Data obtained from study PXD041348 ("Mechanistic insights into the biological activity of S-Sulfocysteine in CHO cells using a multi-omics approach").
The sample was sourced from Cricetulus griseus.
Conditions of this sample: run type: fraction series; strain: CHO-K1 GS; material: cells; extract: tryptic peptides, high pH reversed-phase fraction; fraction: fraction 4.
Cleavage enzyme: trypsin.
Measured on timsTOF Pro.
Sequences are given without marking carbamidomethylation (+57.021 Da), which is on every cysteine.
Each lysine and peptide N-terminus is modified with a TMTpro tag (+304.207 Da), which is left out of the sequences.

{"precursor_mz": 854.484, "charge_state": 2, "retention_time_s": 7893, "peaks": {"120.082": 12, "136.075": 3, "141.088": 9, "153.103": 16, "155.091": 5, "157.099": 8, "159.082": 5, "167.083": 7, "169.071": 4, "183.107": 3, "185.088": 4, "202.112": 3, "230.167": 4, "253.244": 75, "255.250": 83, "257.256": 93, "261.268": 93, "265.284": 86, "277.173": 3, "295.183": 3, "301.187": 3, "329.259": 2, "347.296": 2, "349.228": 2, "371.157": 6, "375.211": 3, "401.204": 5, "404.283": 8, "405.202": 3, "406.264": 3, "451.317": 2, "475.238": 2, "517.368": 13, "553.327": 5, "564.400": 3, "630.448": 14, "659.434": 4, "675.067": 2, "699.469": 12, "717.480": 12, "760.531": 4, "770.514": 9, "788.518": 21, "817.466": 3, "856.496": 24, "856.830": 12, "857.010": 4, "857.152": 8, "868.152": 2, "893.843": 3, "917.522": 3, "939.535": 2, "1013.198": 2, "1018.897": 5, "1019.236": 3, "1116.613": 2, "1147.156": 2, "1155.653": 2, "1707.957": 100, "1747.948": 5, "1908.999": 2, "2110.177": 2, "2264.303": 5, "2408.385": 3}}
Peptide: TFPMAEYLK (confidence 65%)
Measured neutral mass: 1706.953 Da
Fragment annotation:
mz,ion
1707.957,precursor
856.496,y4
120.082,Imm-F
553.327,b2
136.075,Imm-Y
564.400,y2
406.264,b1
451.317,y1
1155.653,y7